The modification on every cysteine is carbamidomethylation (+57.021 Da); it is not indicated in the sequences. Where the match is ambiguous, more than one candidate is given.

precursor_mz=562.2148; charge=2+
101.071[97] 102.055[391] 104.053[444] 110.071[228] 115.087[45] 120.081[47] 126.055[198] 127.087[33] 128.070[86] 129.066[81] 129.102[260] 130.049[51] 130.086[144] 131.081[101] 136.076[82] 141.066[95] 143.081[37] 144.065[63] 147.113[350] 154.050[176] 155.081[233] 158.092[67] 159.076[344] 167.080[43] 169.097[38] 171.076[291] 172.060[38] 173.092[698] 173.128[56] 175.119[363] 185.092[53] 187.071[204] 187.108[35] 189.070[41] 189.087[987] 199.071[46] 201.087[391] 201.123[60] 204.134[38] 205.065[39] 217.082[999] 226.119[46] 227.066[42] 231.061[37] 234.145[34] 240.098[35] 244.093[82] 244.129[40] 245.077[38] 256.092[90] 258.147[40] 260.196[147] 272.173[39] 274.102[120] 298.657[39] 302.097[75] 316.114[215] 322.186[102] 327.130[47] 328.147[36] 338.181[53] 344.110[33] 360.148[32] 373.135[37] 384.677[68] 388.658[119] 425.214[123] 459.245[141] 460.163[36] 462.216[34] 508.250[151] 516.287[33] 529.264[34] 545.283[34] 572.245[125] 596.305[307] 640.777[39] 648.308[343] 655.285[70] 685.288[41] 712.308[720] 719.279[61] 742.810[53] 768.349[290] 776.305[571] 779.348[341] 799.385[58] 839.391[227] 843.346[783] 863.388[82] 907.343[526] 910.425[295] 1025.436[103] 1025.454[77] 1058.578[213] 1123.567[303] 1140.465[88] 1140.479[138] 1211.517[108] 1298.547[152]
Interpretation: SEMGM[Oxidation]M[Oxidation]SYR
Match probability: 0.99
PTMs: oxidation on M5 and oxidation on M6
Elemental formula: C43H70N12O17S3
Theoretical neutral mass: 1122.4144 Da
Matched intensity: 41%
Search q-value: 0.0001
Taxon: Danio rerio
Order not fixed by the main ion series: S1-E2
Peak annotations:
| m/z | ion |
|---|---|
| 217.082 | b2 |
| 189.087 | a2 |
| 843.346 | y7-CH4SO |
| 712.308 | y6-CH4SO |
| 776.305 | y6 |
| 907.343 | y7 |
| 104.053 | imm M |
| 102.055 | imm E |
| 175.119 | y1 |
| 508.250 | y4-CH4SO |
| 572.245 | y4 |
| 425.214 | y3 |
| 388.658 | y6^2 |
| 136.076 | imm Y |
| 655.285 | y5-CH4SO |
| 158.092 | y1-NH3 |
| 719.279 | y5 |
| 338.181 | y2 |
| 199.071 | b2-H2O |
| 328.147 | y5-CH4SO^2 |
| 360.148 | y5^2 |

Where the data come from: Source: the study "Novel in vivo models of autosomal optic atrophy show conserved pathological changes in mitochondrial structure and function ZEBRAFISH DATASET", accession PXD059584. The sample is from Danio rerio. Proteins were cut into peptides with trypsin. MS/MS acquired on Q Exactive. The peak lists were processed by MaxQuant, which moves fragments of known charge to their 1+ m/z.